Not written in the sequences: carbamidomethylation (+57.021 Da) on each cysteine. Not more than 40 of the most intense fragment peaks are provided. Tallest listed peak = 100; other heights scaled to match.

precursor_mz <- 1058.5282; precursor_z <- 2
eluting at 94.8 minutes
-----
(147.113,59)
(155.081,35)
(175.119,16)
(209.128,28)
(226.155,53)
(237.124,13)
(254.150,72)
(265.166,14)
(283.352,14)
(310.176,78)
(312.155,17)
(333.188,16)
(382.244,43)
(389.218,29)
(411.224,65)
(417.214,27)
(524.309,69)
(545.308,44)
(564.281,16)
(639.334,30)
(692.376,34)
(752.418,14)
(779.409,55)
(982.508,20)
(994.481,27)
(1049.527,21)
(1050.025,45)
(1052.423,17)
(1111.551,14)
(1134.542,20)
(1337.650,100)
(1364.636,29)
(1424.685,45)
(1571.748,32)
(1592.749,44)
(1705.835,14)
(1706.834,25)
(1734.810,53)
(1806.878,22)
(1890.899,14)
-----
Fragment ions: y1 = 147.113, y2 = 310.176, y3 = 411.224, y4 = 524.309, y5 = 639.334, y6 = 752.418, y8 = 982.508, y9 = 1111.551, y11 = 1337.650, y12 = 1424.685, y13 = 1571.748, y14 = 1734.810, y16 = 1890.899, y17++ = 994.481, b2 = 226.155, b4 = 382.244, b5 = 545.308, b6 = 692.376, b7 = 779.409, b10 = 1134.542, b12 = 1364.636, b14 = 1592.749, b15 = 1705.835, b16 = 1806.878, b2-NH3 = 209.128, b3-H2O = 265.166, prec-H2O++ = 1049.527, internal-PG = 155.081, internal-PGV = 254.150, internal-PGVY = 417.214, internal-PGVYF = 564.281, prec-H2O++ 13C = 1050.025, b15 13C = 1706.834
Sequence: KPGVYFSPEETELDLTYK [99%]
Modified residues: none | Precursor error: +0.3 ppm | Matched intensity: 91% | Measured neutral mass: 2115.042 Da | Residues whose order the peaks leave open: G3-V4, P8-E9, T11-E12

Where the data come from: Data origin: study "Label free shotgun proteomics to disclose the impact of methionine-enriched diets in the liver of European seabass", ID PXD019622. The sample originates from Dicentrarchus labrax. The digest was prepared with trypsin. The mass spectrometer was Q Exactive.